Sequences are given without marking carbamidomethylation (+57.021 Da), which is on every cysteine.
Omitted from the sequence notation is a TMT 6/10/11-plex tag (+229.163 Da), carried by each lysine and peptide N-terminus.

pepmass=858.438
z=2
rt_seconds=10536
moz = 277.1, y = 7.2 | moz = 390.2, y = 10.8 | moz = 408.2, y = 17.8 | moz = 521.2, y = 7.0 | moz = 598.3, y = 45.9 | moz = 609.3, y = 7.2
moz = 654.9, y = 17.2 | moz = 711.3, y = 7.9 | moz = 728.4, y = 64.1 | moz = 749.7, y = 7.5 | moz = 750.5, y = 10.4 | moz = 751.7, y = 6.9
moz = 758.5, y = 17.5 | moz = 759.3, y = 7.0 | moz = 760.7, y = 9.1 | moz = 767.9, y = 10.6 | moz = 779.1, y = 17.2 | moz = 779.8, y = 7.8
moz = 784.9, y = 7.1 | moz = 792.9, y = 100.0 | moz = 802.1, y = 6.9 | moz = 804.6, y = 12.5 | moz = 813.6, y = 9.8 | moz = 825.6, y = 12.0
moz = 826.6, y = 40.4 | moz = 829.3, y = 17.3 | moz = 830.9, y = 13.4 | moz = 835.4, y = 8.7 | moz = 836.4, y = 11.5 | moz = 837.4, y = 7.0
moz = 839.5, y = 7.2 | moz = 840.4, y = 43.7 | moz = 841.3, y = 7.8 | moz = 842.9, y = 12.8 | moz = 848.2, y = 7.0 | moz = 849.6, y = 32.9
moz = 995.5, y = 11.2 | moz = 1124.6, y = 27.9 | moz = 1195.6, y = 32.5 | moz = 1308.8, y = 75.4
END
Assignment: HLEGLSEEAIM(+15.99)EL
Match confidence: almost certain, 99%
Mods: oxidation on M11
Intensity explained: 57%
Bond coverage: 7 of 12
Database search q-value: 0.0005
Taxon: Rattus norvegicus
Peptide ends: one end was not made by the enzyme
Order taken from the database: H1-E3, G4-E7
Peak labels:
390.2  y3-H2O+
408.2  y3+
521.2  y4+
598.3  b9++
609.3  b3+
654.9  b10++
728.4  b11++
792.9  b12++
849.6  p-H2O++
995.5  b7+
1124.6  b8+
1195.6  b9+
1308.8  b10+

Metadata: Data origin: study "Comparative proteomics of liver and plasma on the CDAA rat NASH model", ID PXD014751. This sample is of Rattus norvegicus origin. For digestion, trypsin was used. Acquired on Orbitrap Fusion Lumos with CID. Expect fragment mass errors of up to 0.5 m/z.